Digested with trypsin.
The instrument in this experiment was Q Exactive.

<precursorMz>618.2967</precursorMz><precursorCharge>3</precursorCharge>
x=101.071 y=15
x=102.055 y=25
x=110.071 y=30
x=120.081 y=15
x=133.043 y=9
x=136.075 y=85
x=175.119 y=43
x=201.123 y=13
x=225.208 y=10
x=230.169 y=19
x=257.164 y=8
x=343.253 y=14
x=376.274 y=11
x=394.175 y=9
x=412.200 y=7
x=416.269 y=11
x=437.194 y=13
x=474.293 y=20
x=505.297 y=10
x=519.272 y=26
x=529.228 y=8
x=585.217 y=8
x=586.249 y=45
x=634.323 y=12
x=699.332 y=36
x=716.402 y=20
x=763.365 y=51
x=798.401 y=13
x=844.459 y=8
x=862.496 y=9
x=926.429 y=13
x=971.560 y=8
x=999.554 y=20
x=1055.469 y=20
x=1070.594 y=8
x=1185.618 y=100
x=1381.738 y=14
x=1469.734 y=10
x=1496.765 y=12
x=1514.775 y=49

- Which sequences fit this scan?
  (+229.16)-LMC(+57.02)EYEVLGC(+57.02)GHR (almost certain)

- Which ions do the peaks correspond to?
  175.119 is y1, 529.228 is y4, 586.249 is y5, 699.332 is y6, 798.401 is y7, 343.253 is b1, 474.293 is b2, 634.323 is b3, 763.365 is b4, 926.429 is b5, 1055.469 is b6, 102.055 is imm(E), 110.071 is imm(H), 133.043 is imm(C(cam)), 136.075 is imm(Y), 230.169 is tag ion

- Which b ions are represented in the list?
  b1, b2, b3, b4, b5 and b6.

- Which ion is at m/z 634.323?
  At m/z 634.323 the ion is b3, which denotes the first 3 residues (LMC), charge 1+.

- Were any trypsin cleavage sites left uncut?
  No missed cleavages.